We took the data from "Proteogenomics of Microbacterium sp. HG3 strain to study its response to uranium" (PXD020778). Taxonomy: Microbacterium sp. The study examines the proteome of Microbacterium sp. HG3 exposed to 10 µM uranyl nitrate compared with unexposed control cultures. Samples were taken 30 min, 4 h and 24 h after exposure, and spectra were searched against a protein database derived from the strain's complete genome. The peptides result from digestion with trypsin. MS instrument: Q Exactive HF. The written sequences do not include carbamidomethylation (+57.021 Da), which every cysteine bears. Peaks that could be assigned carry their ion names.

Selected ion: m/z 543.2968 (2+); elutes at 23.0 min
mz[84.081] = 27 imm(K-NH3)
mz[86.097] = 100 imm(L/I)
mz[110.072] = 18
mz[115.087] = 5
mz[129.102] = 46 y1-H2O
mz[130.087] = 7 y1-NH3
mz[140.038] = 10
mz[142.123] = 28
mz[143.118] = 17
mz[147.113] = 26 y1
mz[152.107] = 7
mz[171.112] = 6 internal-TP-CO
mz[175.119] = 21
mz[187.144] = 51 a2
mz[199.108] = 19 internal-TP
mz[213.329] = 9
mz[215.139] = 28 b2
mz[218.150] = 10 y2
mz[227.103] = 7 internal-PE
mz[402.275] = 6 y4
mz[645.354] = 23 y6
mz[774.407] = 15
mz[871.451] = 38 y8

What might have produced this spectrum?
LTPEDQALAK
Posterior probability: 99%

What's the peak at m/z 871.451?
m/z 871.451 is labelled y8, which refers to the last 8 residues (PEDQALAK), charge 1+.